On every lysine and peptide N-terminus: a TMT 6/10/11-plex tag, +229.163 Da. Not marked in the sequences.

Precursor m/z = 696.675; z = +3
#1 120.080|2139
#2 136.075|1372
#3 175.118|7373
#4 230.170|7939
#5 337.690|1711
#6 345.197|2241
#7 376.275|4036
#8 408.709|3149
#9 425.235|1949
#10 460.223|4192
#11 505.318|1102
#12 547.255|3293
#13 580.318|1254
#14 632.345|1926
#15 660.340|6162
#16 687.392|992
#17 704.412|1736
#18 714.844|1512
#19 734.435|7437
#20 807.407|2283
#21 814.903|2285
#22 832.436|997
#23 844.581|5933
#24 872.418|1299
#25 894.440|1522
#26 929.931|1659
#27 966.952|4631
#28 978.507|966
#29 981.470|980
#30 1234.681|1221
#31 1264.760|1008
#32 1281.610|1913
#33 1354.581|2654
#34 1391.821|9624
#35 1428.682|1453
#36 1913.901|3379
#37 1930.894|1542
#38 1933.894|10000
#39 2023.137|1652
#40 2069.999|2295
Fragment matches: 175.12 (y1 +R); 734.44 (y4 +SKD); 425.24 (y5^2 +D); 978.51 (y6 +E); 1281.61 (y9 +SSE); 1428.68 (y10 +F); 714.84 (y10^2); 814.90 (y12^2 +SL); 872.42 (y13^2 +D); 345.20 (b1 +D); 460.22 (b2 +D); 547.26 (b3 +S); 660.34 (b4 +L); 807.41 (b5 +F); 894.44 (b6 +S); 981.47 (b7 +S); 1354.58 (b10 +EED); 1913.90 (b13 +SKD); 832.44 (y5-NH3); 632.35 (a4); 120.08 (Imm-F); 230.17 (cleaved tag)
Candidate: DDSLFSSEEDSKDR
How sure: confident
Also possible: none close
Modifications: only the fixed ones
Formula: C81[13C]8H140N20[15N]2O35
Theoretical neutral mass: 2087.0061 Da
Protein match: Emerin (EMD, A0A8P0TKG1)
Residues: 256-269
Observed mass: 2087.003 Da

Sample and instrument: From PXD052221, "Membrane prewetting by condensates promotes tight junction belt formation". Species sampled: Canis lupus familiaris. Sample conditions: strain: MDCK-II. Digestion protease: trypsin. Tandem mass spectra were obtained on Orbitrap Fusion Lumos.